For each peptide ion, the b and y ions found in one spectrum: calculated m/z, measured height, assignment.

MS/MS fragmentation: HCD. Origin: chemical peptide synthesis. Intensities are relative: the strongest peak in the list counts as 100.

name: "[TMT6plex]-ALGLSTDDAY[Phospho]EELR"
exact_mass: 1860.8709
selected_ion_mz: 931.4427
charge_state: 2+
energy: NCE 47
mz_array: [175.119,288.203,301.207,414.291,417.246,471.313,546.288,584.397,671.429,789.318,860.355,887.504,975.382,1002.531,1073.568,1090.409]
intensity_array: [100,58,92,28,14,59,5,29,15,3,15,5,7,18,4,3]
annotation: ["y1","y2","b1","b2","y3","b3","y4","b4","b5","y5","y6","b7","y7","b8","b9","y8"]

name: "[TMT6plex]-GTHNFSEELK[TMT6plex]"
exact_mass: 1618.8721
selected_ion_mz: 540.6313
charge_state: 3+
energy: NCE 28
mz_array: [245.184,263.153,320.174,376.276,388.239,393.708,437.224,489.360,501.746,525.298,566.267,618.402,622.809,639.341,747.445,786.410,834.477,981.545]
intensity_array: [1,14,100,36,2,51,26,26,19,15,24,16,4,4,11,1,17,4]
annotation: ["y2 2+","b3 2+","b4 2+","y1","b2","b5 2+","b6 2+","y2","b7 2+","b3","b8 2+","y3","b9 2+","b4","y4","b5","y5","y6"]

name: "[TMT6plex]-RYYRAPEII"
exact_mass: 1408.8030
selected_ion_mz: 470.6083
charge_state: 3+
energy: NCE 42
mz_array: [132.102,193.639,245.186,275.171,356.703,386.271,434.753,470.272,471.281,518.798,549.335,583.319,712.398]
intensity_array: [70,23,9,7,16,16,51,12,9,21,5,100,12]
annotation: ["y1","b1 2+","y2","b2 2+","b3 2+","b1","b4 2+","b5 2+","y4","b6 2+","b2","b7 2+","b3"]

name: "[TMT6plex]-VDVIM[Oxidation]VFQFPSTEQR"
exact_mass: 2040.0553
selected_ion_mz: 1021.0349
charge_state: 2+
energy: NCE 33
mz_array: [175.119,303.178,329.239,432.220,444.266,533.268,543.334,656.418,717.353,803.453,864.421,902.522,992.480,1049.590,1139.548,1177.649,1238.616,1324.717]
intensity_array: [18,36,36,5,100,3,49,41,28,10,13,8,8,5,13,5,8,3]
annotation: ["y1","y2","b1","y3","b2","y4","b3","b4","y6","b5","y7","b6","y8","b7","y9","b8","y10","b9"]